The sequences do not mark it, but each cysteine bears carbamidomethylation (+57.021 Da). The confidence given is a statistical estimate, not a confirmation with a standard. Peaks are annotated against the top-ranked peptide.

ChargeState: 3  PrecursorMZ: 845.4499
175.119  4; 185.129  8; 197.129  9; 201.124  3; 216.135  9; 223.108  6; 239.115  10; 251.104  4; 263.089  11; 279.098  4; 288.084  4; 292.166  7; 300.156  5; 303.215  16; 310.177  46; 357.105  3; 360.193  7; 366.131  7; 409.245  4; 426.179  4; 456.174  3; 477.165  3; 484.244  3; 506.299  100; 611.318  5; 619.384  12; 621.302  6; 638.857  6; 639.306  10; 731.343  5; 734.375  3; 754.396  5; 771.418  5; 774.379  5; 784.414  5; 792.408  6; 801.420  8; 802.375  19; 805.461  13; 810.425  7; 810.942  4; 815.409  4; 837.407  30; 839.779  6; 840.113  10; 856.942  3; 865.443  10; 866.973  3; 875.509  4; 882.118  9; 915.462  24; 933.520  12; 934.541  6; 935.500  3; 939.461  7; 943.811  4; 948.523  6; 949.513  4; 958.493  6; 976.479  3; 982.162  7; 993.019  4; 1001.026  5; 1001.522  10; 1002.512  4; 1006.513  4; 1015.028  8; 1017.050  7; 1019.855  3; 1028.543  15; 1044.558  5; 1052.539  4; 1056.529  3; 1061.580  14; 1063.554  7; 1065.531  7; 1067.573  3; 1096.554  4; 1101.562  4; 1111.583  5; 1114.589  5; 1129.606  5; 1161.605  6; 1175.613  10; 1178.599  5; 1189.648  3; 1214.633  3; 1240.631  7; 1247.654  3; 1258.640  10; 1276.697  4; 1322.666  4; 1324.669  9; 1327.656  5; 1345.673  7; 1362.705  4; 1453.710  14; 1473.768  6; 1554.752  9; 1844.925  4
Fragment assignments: b2 at 185.129; int(PV) at 197.129; int(SK) at 216.135; int(TH) at 239.115; y2-18 at 292.166; b3 at 300.156; y2 at 310.177; int(PVY) at 360.193; y3 at 409.245; b5-18 at 484.244; y4 at 506.299; a6 at 611.318; y5 at 619.384; b6-18 at 621.302; y10(2+) at 638.857; b6 at 639.306; a7 at 774.379; b14-18(2+) at 792.408; b14(2+) at 801.420; b7 at 802.375; y6 at 805.461; prec-17(3+) at 839.779; prec-17(3+) 13C at 840.113; b15-17(2+) at 856.942; b15(2+) at 865.443; b8 at 915.462; y7 at 933.520; y15(2+) at 948.523; b16(2+) at 958.493; b17-17(2+) at 1006.513; b17(2+) at 1015.028; y16(2+) at 1017.050; b9 at 1028.543; y8-17 at 1044.558; y8 at 1061.580; b18(2+) at 1063.554; y17(2+) at 1067.573; b10-18 at 1111.583; b10 at 1129.606; y19(2+) at 1175.613; b11-18 at 1240.631; b11 at 1258.640; y10 at 1276.697; b12-18 at 1327.656; b12 at 1345.673; b13 at 1473.768
Sequences that fit:
1) ALDTTHYILTESKQQWIPVYK (confidence 99%)
Mods: none
Molecular formula: C118H180N28O34
Error: +2.4 ppm
Matched intensity: 62%
Bond coverage: 18 of 20
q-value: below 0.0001
From protein: 2,3-bisphosphoglycerate-dependent phosphoglycerate mutase (gpmA, P65708)
Position in protein: 61-81

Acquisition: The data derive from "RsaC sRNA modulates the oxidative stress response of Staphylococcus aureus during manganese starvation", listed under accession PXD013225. Species of origin: Staphylococcus aureus. The sample: material: cytoplasmic proteins; method: label-free nanoLC-MS/MS. Digest: trypsin.